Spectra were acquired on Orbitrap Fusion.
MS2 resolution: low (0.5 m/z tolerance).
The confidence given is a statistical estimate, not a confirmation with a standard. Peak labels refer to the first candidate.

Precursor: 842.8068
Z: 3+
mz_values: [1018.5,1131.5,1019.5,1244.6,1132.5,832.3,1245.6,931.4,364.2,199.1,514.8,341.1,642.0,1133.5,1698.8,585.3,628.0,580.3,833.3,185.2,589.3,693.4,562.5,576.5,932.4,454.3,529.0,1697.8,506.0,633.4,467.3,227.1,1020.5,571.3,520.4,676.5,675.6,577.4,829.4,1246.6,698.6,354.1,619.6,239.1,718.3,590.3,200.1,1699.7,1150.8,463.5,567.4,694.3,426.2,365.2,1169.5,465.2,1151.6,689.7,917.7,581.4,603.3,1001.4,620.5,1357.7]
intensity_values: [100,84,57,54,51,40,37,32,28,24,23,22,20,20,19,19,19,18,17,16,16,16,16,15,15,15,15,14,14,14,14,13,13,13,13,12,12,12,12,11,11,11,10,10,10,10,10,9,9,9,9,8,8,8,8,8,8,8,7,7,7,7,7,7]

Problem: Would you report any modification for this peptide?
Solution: Yes, specifically a heavy SILAC label on K7 and a heavy SILAC label on R21.

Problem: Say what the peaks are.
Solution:
m/z 185.2: y1
m/z 589.3: y4
m/z 718.3: y5
m/z 832.3: y6
m/z 931.4: y7
m/z 1018.5: y8
m/z 1131.5: y9
m/z 1244.6: y10
m/z 1357.7: y11
m/z 1697.8: y14
m/z 917.7: y15^2
m/z 1150.8: y19^2
m/z 227.1: b2
m/z 364.2: b3
m/z 465.2: b4
m/z 580.3: b5
m/z 693.4: b6
m/z 829.4: b7
m/z 1169.5: b10
m/z 585.3: b10^2
m/z 642.0: b11^2
m/z 698.6: b12^2
m/z 571.3: y4-H2O
m/z 1001.4: y8-NH3
m/z 576.5: b10-H2O^2
m/z 199.1: a2
m/z 365.2: b3 isotope
m/z 581.4: b5 isotope
m/z 694.3: b6 isotope
m/z 833.3: y6 isotope
m/z 932.4: y7 isotope
m/z 1019.5: y8 isotope
m/z 1132.5: y9 isotope
m/z 1245.6: y10 isotope

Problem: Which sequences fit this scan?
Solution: IIHTDIK[+8.0142]PENILLSVNEQYIR[+10.0083] (confidence 99%)

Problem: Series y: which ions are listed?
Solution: y1, y4, y5, y6, y7, y8, y9, y10, y11, y14, y15 and y19.